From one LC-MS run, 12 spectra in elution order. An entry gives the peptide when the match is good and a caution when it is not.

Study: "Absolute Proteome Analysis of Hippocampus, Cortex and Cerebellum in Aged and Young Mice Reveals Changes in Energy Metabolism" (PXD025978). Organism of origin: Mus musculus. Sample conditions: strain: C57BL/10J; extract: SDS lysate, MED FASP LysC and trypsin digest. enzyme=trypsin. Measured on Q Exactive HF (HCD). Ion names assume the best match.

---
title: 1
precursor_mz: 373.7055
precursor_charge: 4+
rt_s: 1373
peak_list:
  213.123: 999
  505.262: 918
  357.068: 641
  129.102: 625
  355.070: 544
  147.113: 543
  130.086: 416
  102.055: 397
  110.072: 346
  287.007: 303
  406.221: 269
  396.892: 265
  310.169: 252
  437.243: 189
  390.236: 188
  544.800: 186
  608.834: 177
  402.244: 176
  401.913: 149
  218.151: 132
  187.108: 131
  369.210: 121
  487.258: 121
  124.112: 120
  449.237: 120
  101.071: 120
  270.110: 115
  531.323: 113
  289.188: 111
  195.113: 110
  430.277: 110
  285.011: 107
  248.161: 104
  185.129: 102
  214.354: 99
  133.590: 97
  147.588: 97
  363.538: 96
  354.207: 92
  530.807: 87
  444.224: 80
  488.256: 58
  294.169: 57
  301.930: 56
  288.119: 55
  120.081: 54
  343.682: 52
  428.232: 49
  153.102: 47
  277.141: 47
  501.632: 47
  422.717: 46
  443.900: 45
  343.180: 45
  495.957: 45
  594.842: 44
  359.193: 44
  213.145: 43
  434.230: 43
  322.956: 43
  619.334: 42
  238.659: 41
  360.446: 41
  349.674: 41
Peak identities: y1 147.11 | y7^2 437.24 | b2 294.17 | b2^2 147.59 | b5 619.33 | b5^2 310.17 | b8^2 488.26 | b9^2 544.80 | b9^3 363.54 | b10^2 608.83 | b10^3 406.22 | b11^3 449.24 | y1-H2O 129.10 | y1-NH3 130.09 | y7-H2O^2 428.23 | b2-NH3 277.14 | b3-H2O^2 187.11 | b7-NH3^2 444.22 | prec-H2O^4 369.21 | imm(Q) 101.07 | imm(E) 102.06 | imm(H) 110.07
ID: HRPLDERALQEK - 0.98
Mods: none
Chemical formula: C63H106N22O20
Protein: WASH complex subunit 1 (Washc1, Q8VDD8)
Residues the ladder does not order: H1-R2, P3-D5, E6-A8

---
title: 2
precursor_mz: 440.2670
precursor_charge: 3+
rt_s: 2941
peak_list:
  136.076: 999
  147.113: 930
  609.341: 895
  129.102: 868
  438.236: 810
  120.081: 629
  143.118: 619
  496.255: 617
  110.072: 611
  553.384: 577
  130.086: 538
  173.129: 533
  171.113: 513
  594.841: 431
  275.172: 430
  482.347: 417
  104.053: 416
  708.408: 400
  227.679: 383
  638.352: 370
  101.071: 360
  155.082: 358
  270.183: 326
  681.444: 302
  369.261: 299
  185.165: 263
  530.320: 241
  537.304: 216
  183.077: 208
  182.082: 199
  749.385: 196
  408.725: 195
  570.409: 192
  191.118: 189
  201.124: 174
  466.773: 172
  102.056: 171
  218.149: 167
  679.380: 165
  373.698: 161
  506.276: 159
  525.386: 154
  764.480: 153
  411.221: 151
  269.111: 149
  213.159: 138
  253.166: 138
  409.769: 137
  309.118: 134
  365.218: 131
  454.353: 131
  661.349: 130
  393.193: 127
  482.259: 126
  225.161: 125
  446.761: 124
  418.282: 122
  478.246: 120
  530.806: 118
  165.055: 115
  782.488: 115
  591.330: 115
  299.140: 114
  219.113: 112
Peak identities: y1 147.11 | y2 218.15 | y3 275.17 | y4 438.24 | y5 537.30 | y6 638.35 | b3 369.26 | b4 482.35 | b5 553.38 | b6 681.44 | b7 782.49 | y1-H2O 129.10 | y1-NH3 130.09 | y2-NH3 201.12 | y7-NH3 749.39 | y11-NH3^2 594.84 | b2-NH3 253.17 | b7-H2O 764.48 | a4 454.35 | a5 525.39 | imm(Q) 101.07 | imm(Y) 136.08
ID: IRVIAQTVYGAK - 0.99
Mods: none
Chemical formula: C60H103N17O16
Protein: Monofunctional C1-tetrahydrofolate synthase, mitochondrial (Mthfd1l, Q3V3R1)
Residues the ladder does not order: I1-V3

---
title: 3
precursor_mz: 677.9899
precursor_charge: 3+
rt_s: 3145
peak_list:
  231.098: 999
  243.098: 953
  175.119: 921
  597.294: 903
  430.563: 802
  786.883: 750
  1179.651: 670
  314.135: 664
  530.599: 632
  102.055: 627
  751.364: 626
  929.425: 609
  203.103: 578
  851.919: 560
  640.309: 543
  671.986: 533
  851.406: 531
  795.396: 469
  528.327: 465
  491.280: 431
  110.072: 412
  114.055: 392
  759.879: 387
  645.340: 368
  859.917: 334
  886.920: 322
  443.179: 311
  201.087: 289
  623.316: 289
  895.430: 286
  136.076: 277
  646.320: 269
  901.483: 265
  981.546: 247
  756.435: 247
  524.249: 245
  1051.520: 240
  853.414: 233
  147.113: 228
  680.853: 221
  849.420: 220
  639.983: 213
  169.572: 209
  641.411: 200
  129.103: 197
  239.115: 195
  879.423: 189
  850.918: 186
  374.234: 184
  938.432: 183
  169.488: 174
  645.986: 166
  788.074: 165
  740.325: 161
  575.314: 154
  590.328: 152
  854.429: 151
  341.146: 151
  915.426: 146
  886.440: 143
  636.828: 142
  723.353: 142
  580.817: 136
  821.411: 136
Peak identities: y1 175.12 | y5 575.31 | y10^2 580.82 | y11^2 645.34 | y14^2 759.88 | y15^2 795.40 | y16^2 859.92 | y17^2 895.43 | y17^3 597.29 | y18^3 640.31 | b1 114.06 | b2 243.10 | b3 314.14 | b4 443.18 | b18^2 929.43 | y11-NH3^2 636.83 | y14-NH3^2 751.36 | y15-NH3^2 786.88 | y16-H2O^2 850.92 | y16-NH3^2 851.41 | y17-NH3^2 886.92 | prec-H2O^3 671.99 | imm(E) 102.06
ID: (ac)-AEAEAGGDEARCVRLSAER - 0.99
Mods: acetylation on the N-terminus
Chemical formula: C80H134N28O32S
Protein: Glycerol-3-phosphate phosphatase (Pgp, Q8CHP8)
Residues the ladder does not order: G6-D8, A10-R14, L15-E18

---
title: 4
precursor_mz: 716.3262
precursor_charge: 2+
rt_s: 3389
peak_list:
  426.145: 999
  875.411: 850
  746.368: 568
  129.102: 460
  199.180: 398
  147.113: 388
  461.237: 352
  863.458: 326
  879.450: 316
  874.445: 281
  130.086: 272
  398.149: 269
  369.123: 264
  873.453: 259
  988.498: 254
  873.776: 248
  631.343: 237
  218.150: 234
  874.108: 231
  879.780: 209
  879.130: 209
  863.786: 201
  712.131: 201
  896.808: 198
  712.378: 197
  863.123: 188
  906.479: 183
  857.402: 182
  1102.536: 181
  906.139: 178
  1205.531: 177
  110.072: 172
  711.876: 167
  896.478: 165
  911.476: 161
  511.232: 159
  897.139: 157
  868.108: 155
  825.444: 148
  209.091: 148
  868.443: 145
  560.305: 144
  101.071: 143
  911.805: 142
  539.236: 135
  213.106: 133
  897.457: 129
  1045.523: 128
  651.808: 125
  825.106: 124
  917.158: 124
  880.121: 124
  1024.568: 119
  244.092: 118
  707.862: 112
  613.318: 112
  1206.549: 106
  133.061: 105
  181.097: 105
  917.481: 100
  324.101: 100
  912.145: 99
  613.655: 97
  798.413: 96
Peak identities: y1 147.11 | y2 218.15 | y4 461.24 | y5 560.31 | y6 631.34 | y7 746.37 | y8 875.41 | y9 988.50 | y10 1045.52 | y11 1102.54 | y13^2 651.81 | y1-H2O 129.10 | y1-NH3 130.09 | y8-H2O 857.40 | b2-H2O 209.09 | b4-H2O 369.12 | b5-H2O 426.15 | internal-NE 244.09
ID: EPCGGLEDAVNEAK - 0.99
Mods: none
Chemical formula: C58H94N16O24S
Protein: Collagen alpha-1(VI) chain (Col6a1, Q04857)
Residues the ladder does not order: P2-C3, N11-E12

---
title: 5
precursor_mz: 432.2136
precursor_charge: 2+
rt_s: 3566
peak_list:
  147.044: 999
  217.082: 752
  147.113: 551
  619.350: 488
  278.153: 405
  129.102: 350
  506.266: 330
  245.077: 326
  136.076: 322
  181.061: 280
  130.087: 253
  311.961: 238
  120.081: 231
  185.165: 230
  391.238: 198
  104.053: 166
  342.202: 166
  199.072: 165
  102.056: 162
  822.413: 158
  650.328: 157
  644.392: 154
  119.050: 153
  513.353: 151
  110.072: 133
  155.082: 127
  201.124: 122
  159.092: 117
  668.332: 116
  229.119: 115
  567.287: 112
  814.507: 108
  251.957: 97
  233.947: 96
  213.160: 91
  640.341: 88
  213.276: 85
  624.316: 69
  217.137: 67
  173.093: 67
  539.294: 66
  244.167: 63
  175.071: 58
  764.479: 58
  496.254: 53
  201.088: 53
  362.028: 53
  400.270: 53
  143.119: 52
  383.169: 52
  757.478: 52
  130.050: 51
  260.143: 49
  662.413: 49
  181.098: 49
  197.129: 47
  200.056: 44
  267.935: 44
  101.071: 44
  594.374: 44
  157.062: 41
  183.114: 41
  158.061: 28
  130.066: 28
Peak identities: y1 147.11 | y2 278.15 | y3 391.24 | y4 506.27 | y5 619.35 | b2 245.08 | y1-H2O 129.10 | y1-NH3 130.09 | y2-H2O 260.14 | a2 217.08 | internal-LDI 342.20 | imm(E) 102.06 | imm(M) 104.05
ID: DELDIMK - 0.99
Mods: none
Chemical formula: C36H62N8O14S
Protein: Trafficking protein particle complex subunit 6B (Trappc6b, Q9D289)
Residues the ladder does not order: D1-E2

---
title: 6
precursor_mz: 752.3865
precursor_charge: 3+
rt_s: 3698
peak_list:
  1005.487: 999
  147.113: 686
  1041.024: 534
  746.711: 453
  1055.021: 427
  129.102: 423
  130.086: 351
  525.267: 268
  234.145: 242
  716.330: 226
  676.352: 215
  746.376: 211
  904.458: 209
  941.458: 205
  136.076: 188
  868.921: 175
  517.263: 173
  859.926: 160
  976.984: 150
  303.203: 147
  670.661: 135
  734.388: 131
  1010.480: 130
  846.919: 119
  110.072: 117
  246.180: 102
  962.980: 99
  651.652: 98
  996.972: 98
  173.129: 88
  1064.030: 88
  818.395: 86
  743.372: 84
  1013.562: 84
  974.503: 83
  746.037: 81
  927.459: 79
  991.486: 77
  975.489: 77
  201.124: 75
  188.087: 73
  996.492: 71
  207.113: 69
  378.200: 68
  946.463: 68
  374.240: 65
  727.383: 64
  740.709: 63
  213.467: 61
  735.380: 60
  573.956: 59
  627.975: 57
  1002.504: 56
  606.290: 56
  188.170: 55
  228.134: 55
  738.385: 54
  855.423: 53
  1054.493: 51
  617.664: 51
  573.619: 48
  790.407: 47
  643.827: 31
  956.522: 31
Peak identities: y1 147.11 | y2 246.18 | y3 303.20 | y4 374.24 | y14^2 790.41 | b8 904.46 | b9 975.49 | b15^2 859.93 | b16^2 941.46 | b17^2 976.98 | b18^2 1005.49 | b19^2 1055.02 | y1-H2O 129.10 | y1-NH3 130.09 | y18-NH3^2 1002.50 | b13-NH3^2 743.37 | b18-NH3^2 996.97 | a2 207.11 | prec-H2O^3 746.38 | prec-NH3^3 746.71 | internal-AGV 228.13 | imm(H) 110.07 | imm(Y) 136.08
ID: AYGRDIVEAHYRACLYAGVK - 0.90
Mods: none
Chemical formula: C101H155N29O28S
Residues the ladder does not order: A1-I6, V7-E8, H10-L15

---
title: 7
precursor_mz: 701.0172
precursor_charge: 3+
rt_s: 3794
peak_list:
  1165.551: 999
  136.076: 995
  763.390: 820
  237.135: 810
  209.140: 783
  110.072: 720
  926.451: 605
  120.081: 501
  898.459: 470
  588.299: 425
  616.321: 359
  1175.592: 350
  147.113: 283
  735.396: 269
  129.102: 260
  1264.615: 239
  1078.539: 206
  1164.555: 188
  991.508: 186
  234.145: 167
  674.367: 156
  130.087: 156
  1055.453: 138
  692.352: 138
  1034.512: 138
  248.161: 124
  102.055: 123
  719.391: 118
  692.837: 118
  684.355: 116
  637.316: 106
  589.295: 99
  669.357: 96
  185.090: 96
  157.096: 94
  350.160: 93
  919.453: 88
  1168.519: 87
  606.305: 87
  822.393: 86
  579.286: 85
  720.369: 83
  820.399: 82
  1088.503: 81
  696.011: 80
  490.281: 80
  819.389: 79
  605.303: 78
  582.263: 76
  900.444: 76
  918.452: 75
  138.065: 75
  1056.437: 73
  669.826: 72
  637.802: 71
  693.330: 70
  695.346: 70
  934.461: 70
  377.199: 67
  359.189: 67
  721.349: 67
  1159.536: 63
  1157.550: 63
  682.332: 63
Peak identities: y1 147.11 | y2 248.16 | y6 719.39 | y9 991.51 | y10 1078.54 | y11 1175.59 | y11^2 588.30 | y12^2 669.83 | b6 616.32 | b7 763.39 | b8 926.45 | y1-H2O 129.10 | y1-NH3 130.09 | y3-H2O 359.19 | y4-NH3^2 237.14 | a7 735.40 | a8 898.46 | prec-NH3^3 695.35 | internal-PS-CO 157.10 | internal-PS 185.09 | imm(E) 102.06 | imm(F) 120.08 | imm(Y) 136.08
ID: RFPASGFYPSGSQTQIETK - 0.99
Mods: none
Chemical formula: C94H141N25O30
Protein: Dystonin (Dst, Q91ZU6)
Residues the ladder does not order: R1-G6, G11-Q13, T14-E17

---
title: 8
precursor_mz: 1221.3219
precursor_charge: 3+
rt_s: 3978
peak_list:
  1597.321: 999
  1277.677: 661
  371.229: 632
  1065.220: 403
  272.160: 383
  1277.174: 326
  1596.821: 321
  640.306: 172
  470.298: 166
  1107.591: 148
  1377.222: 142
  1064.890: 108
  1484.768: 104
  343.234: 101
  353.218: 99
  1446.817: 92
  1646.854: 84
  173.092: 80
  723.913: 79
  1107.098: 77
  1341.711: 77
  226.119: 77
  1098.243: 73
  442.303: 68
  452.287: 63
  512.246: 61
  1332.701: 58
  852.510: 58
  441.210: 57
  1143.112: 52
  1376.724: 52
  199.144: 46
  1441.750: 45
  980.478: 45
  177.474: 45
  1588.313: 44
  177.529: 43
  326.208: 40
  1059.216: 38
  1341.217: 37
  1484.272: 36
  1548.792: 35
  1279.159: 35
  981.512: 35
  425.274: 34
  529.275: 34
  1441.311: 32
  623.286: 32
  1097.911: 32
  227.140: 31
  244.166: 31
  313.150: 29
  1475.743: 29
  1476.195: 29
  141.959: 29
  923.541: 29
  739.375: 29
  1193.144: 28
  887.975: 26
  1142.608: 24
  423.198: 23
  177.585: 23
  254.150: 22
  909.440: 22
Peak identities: y2 244.17 | y7 852.51 | y8 923.54 | y13 1446.82 | y13^2 723.91 | y16^2 887.98 | y21^2 1107.10 | y22^2 1142.61 | y23^2 1193.14 | y25^2 1277.17 | y26^2 1341.22 | y27^2 1376.72 | y29^2 1484.27 | y31^2 1596.82 | b2 173.09 | b3 272.16 | b4 371.23 | b5 470.30 | b13 1277.68 | y2-NH3 227.14 | y26-NH3^2 1332.70 | y29-NH3^2 1475.74 | y31-NH3^2 1588.31 | b3-H2O 254.15 | b4-H2O 353.22 | b5-H2O 452.29 | a4 343.23 | a5 442.30 | internal-VV 199.14 | internal-PQ 226.12 | internal-PQS 313.15 | internal-PQSQ 441.21 | internal-PQSQA 512.25 | internal-PQSQAQ 640.31 | y21^2 iso1 1107.59 | y22^2 iso1 1143.11 | y26^2 iso1 1341.71 | y27^2 iso1 1377.22 | y29^2 iso1 1484.77 | y31^2 iso1 1597.32
ID: TAVVVPQSQAQPATAPQAAAAQEPGQIQAPVRQQPK - 0.90
Mods: none
Chemical formula: C158H261N49O51
Protein: AP2-associated protein kinase 1 (Aak1, Q3UHJ0)
Residues the ladder does not order: T1-A2, P6-Q7, S8-Q9, P12-A13, P16-A20, A21-E23, P24-Q28, P30-Q34, P35-K36

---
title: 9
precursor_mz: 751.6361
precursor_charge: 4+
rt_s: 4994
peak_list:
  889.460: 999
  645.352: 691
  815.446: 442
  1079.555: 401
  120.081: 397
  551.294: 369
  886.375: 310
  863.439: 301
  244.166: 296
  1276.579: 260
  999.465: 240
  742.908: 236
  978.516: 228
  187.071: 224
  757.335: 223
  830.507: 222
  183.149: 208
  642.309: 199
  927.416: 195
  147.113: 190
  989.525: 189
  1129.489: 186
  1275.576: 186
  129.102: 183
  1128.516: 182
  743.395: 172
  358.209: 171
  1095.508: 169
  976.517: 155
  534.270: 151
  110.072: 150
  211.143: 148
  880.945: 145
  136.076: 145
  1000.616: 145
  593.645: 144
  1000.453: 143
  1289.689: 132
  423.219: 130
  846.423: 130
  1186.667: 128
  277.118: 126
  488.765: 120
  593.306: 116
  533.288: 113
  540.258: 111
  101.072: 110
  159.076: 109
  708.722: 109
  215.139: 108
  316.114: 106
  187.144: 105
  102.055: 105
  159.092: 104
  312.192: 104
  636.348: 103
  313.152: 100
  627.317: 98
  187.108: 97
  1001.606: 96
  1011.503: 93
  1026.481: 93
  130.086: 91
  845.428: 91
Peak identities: y1 147.11 | y3 358.21 | y11 1079.56 | y17^2 889.46 | y17^3 593.31 | y19^2 989.53 | b5 540.26 | b9 927.42 | b10 1026.48 | b18^3 642.31 | y1-H2O 129.10 | y1-NH3 130.09 | y17-NH3^2 880.95 | b11-H2O 1095.51 | imm(H) 110.07 | imm(F) 120.08 | imm(W) 159.09 | y17^3 iso1 593.65
ID: HTAMVSWGGVSIPNSPFRVNVGAGSHPNK - 0.90
Mods: none
Chemical formula: C132H203N41O38S
Protein: Filamin-A (Flna, Q8BTM8)
Residues the ladder does not order: H1-V5, S6-G9, S11-I12, P13-R18, V19-H26, P27-N28

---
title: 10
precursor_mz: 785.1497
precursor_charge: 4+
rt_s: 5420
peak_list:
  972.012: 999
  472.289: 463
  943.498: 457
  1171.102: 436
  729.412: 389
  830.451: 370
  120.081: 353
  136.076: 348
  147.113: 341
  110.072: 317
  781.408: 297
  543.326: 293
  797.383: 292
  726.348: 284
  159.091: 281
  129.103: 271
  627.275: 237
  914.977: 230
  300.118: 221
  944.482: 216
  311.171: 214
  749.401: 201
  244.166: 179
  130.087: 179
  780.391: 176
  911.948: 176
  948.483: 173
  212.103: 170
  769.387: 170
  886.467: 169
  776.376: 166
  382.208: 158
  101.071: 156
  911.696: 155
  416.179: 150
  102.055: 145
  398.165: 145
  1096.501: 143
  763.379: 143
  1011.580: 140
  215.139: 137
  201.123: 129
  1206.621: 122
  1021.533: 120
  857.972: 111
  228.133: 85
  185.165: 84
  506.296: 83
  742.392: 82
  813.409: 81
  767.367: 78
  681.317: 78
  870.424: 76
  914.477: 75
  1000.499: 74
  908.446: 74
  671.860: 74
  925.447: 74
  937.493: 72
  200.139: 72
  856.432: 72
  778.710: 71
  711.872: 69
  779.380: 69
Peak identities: y4 472.29 | y5 543.33 | y6 729.41 | y7 830.45 | y15^2 857.97 | y16^2 886.47 | y17^2 914.98 | y18^2 943.50 | y19^2 972.01 | y20^2 1021.53 | y23^2 1171.10 | y24^2 1206.62 | b5 416.18 | b7 627.28 | b8 726.35 | b9 797.38 | b12 1096.50 | y4-NH3^2 228.13 | b5-H2O 398.17 | b9-H2O 779.38 | a9 769.39 | internal-LS 201.12 | internal-PN 212.10 | internal-LT 215.14 | internal-PSD 300.12 | internal-PNV 311.17 | internal-APNV 382.21 | imm(E) 102.06 | imm(W) 159.09
ID: TDGAAPNVAPSDVGGGGGTNRELTITWAPLSR - 0.90
Mods: none
Chemical formula: C133H213N41O47
Protein: Contactin-1 (Cntn1, P12960)
Residues the ladder does not order: T1-A5, P6-N7, P10-D12, G18-I25, P29-R32

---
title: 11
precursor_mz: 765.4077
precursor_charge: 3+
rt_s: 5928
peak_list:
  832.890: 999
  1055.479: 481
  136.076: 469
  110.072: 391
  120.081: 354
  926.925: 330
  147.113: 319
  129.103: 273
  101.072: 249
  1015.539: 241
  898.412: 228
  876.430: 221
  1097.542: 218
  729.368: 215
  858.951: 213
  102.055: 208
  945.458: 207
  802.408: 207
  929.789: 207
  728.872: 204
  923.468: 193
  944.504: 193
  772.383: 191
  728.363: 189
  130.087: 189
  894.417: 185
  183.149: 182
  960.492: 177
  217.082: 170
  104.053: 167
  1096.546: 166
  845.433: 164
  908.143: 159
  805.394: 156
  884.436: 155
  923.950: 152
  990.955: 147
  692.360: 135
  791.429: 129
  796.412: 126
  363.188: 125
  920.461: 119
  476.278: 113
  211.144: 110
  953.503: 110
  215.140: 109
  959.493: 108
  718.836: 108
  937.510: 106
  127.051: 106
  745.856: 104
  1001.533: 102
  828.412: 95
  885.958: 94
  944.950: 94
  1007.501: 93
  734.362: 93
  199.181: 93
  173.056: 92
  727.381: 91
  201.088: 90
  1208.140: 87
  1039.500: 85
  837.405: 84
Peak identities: y1 147.11 | y7 845.43 | y8 944.50 | y9 1015.54 | b8 727.38 | y1-H2O 129.10 | y1-NH3 130.09 | y7-NH3 828.41 | imm(Q) 101.07 | imm(E) 102.06
ID: AAQASLNALNDPIAVEQALQEK - 0.60

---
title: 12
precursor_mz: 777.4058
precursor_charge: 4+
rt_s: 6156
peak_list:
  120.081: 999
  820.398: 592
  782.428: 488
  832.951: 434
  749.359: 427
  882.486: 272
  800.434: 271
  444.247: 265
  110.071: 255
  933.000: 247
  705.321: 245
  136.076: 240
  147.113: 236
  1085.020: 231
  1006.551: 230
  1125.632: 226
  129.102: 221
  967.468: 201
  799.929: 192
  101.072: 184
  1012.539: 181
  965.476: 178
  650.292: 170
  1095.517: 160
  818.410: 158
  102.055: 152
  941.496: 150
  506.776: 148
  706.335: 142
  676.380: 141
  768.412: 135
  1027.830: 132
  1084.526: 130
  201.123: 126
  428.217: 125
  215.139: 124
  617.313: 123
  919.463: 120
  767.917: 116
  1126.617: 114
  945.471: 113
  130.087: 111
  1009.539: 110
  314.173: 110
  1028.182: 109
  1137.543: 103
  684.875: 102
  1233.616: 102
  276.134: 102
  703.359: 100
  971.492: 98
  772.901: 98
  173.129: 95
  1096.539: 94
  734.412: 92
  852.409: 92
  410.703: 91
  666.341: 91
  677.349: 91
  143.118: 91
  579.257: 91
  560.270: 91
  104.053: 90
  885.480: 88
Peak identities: y1 147.11 | y12^2 676.38 | y14^2 782.43 | y15^2 832.95 | y16^2 882.49 | y17^2 933.00 | y18^2 1006.55 | b5 579.26 | b6 650.29 | b7 749.36 | b8 820.40 | b8^2 410.70 | b9 967.47 | b10 1095.52 | y1-H2O 129.10 | y1-NH3 130.09 | prec-H2O^4 772.90 | internal-TV-CO 173.13 | internal-TV 201.12 | internal-FQ 276.13 | internal-EAL 314.17 | imm(Q) 101.07 | imm(E) 102.06 | imm(H) 110.07 | imm(F) 120.08
ID: (ac)-AEAHQAVAFQFTVTPDGIDLRLSHEALK - 0.90
Mods: acetylation on the N-terminus
Chemical formula: C139H216N38O43
Protein: Carnitine O-palmitoyltransferase 1, liver isoform (Cpt1a, P97742)
Residues the ladder does not order: A1-Q5, P15-D16, G17-L27